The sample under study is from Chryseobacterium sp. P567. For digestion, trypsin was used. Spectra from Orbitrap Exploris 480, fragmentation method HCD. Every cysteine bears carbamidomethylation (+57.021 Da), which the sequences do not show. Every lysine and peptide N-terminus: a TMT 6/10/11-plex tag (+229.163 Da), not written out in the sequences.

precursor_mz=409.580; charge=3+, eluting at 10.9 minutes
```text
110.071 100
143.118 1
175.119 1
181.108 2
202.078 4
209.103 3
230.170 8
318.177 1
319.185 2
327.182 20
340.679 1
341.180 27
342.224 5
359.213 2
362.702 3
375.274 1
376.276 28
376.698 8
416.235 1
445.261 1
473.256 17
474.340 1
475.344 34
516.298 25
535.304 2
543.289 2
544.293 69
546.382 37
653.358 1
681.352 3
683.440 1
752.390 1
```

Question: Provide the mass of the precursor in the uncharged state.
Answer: By the relation M = (m/z − 1.00728) × 3, M is 1225.718 Da.

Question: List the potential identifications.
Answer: EGGAHAVK
ID confidence: 99%
Runners-up: none found

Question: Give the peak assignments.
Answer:
mz,ion
110.07,imm. H
181.11,int(AH-CO)
209.10,int(AH)
230.17,tag ion
341.18,b5^2
342.22,y4^2
359.21,b1
376.28,y1
376.70,b6^2
416.24,b2
445.26,a3
473.26,b3
475.34,y2
516.30,a4
544.29,b4
546.38,y3
653.36,a5
681.35,b5
683.44,y4
752.39,b6